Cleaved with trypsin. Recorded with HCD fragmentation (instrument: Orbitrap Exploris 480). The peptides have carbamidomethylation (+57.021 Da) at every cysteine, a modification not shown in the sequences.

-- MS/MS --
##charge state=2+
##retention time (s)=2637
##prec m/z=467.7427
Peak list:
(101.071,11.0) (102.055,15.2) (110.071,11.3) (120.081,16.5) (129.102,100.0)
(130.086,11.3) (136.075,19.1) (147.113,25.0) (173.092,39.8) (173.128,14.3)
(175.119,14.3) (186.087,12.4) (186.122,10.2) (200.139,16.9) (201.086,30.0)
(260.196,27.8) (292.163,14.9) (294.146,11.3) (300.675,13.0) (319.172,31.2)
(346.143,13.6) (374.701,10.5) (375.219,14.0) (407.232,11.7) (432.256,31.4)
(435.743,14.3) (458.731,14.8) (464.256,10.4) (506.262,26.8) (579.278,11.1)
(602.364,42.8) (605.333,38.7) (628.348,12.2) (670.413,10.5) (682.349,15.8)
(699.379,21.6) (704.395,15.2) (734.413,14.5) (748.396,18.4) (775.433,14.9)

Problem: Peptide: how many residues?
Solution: Residues: 10.

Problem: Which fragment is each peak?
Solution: 101.071 is a2; 175.119 is y1; 186.087 is b3; 319.172 is y3; 432.256 is y4; 435.743 is precursor-CH4SO++; 458.731 is precursor-H2O++; 602.364 is y6

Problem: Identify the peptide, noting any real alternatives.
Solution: AGGM[+15.9949]GLISGR
Probability correct: 0.99
Probably co-isolated: KKENGAAVVMDLK (3+, m/z 468.26): 147.113 is y1; 260.196 is y2; 506.262 is y4; 605.333 is y5; 699.379 is b7; 704.395 is y6; 775.433 is y7